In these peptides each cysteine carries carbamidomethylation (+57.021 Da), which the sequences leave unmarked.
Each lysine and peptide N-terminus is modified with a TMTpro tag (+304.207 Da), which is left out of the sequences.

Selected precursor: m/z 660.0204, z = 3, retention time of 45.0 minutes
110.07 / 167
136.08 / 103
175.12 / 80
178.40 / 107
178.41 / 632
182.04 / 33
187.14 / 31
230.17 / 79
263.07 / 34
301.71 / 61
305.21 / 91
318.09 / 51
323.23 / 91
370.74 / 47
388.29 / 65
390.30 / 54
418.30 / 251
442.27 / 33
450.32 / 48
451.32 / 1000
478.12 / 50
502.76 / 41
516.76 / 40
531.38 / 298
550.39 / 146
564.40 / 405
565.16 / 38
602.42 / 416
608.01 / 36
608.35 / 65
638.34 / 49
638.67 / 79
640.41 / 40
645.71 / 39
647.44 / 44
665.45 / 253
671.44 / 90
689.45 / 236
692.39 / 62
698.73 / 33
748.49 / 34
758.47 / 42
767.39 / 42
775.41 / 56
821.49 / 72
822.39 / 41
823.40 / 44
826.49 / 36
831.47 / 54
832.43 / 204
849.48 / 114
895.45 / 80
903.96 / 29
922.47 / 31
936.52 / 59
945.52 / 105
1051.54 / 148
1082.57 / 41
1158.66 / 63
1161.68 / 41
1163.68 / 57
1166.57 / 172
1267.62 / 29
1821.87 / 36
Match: LLASCSDDM(+15.99)TLK 0.99
Monoisotopic mass: 1977.0408 Da
Share of listed intensity explained: 55%
Measured neutral mass: 1977.039 Da
Order not fixed by the main ion series: none
Ions assigned:
110.07 / 167 "unknown"
136.08 / 103 "unknown"
175.12 / 80 "unknown"
178.40 / 107 "unknown"
178.41 / 632 "unknown"
182.04 / 33 "unknown"
187.14 / 31 "unknown"
230.17 / 79 "unknown"
263.07 / 34 "int DM(+15.99)"
301.71 / 61 "unknown"
305.21 / 91 "cleaved tag"
318.09 / 51 "int SDD"
323.23 / 91 "unknown"
370.74 / 47 "unknown"
388.29 / 65 "unknown"
390.30 / 54 "a1"
418.30 / 251 "b1"
442.27 / 33 "unknown"
450.32 / 48 "unknown"
451.32 / 1000 "y1"
478.12 / 50 "int CSDD"
502.76 / 41 "unknown"
516.76 / 40 "unknown"
531.38 / 298 "b2"
550.39 / 146 "unknown"
564.40 / 405 "y2"
565.16 / 38 "unknown"
602.42 / 416 "b3"
608.01 / 36 "unknown"
608.35 / 65 "unknown"
638.34 / 49 "unknown"
638.67 / 79 "unknown"
640.41 / 40 "unknown"
645.71 / 39 "unknown"
647.44 / 44 "y3-H2O"
665.45 / 253 "y3"
671.44 / 90 "b4-H2O"
689.45 / 236 "b4"
692.39 / 62 "unknown"
698.73 / 33 "unknown"
748.49 / 34 "y4-CH4SO"
758.47 / 42 "unknown"
767.39 / 42 "unknown"
775.41 / 56 "unknown"
821.49 / 72 "a5"
822.39 / 41 "unknown"
823.40 / 44 "unknown"
826.49 / 36 "unknown"
831.47 / 54 "b5-H2O"
832.43 / 204 "unknown"
849.48 / 114 "b5"
895.45 / 80 "unknown"
903.96 / 29 "unknown"
922.47 / 31 "unknown"
936.52 / 59 "b6"
945.52 / 105 "unknown"
1051.54 / 148 "b7"
1082.57 / 41 "unknown"
1158.66 / 63 "unknown"
1161.68 / 41 "unknown"
1163.68 / 57 "unknown"
1166.57 / 172 "b8"
1267.62 / 29 "unknown"
1821.87 / 36 "unknown"

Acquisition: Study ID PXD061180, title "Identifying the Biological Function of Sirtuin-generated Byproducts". The sample originates from Homo sapiens. Experimental condition: strain: HCT116; material: cell lysate; extract: soluble fraction after 48-58 °C heat gradient; multiplexed treatments: water control, O-acetyl-ADP-ribose, ADP-ribose, nicotinamide, NAD, AMP (1 mM each). Digest: trypsin. Spectra were acquired by HCD fragmentation; the instrument was Orbitrap Fusion Lumos.